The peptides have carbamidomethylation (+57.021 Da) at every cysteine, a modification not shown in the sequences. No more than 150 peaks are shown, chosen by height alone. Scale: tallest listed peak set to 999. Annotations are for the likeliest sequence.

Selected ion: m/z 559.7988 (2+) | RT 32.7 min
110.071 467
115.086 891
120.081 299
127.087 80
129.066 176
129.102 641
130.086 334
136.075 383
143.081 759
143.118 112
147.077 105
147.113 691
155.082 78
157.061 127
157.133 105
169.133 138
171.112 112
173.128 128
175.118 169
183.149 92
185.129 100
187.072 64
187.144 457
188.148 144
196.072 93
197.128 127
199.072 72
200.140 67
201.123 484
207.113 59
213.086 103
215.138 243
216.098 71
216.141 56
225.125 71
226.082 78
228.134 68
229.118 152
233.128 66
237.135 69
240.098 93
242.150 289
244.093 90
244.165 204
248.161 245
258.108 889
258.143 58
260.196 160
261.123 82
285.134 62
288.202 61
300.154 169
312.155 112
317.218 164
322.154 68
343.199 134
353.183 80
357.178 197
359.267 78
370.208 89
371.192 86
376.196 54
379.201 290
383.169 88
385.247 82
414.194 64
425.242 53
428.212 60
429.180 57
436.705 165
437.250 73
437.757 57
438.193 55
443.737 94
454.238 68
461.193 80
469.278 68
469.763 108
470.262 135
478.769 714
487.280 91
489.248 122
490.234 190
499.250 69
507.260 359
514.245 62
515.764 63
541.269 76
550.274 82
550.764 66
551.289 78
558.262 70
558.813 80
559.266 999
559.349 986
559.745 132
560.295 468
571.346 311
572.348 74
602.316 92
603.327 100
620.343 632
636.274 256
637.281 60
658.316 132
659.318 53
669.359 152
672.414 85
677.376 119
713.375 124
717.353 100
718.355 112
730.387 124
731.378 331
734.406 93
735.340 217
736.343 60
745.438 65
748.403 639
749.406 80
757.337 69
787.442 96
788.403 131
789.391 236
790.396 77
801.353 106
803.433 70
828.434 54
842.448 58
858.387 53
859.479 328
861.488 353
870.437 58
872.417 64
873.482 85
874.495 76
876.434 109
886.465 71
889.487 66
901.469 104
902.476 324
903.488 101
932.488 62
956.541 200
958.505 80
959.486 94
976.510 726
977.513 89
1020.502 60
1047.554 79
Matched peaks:
147.113: y(1) +K
248.161: y(2) +T
379.201: y(3) +M
507.260: y(4) +Q
620.343: y(5) +I
748.403: y(6) +Q
861.488: y(7) +L
976.510: y(8) +D
1047.554: y(9) +A
143.081: b(2) +AA
258.108: b(3) +D
371.192: b(4) +L
499.250: b(5) +Q
129.102: y(1)-H2O
130.086: y(1)-NH3
489.248: y(4)-H2O
490.234: y(4)-NH3
730.387: y(6)-H2O
731.378: y(6)-NH3
958.505: y(8)-H2O
959.486: y(8)-NH3
515.764: y(9)-NH3^2+
240.098: b(3)-H2O
353.183: b(4)-H2O
115.086: a(2)
343.199: a(4)
551.289: precursor-NH3^2+
300.154: internal ADL
357.178: internal DLQ
370.208: internal QIQ
428.212: internal ADLQ
470.262: internal DLQI
749.406: y(6) M+1
977.513: y(8) M+1
Assignment: AADLQIQMTK
Match probability: 99%
Alternatives: -
Theoretical neutral mass: 1117.5801 Da; Precursor neutral mass: 1117.583 Da; Residues whose order the peaks leave open: none

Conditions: The study's record names Homo sapiens and Mus musculus. Conditions of this sample: strain: C57BL/6; material: cerebellum; genotype: wild type; extract: whole tissue lysate (8 M urea); method: Orbitrap Exploris 480. For digestion, trypsin was used. Fragmented by HCD.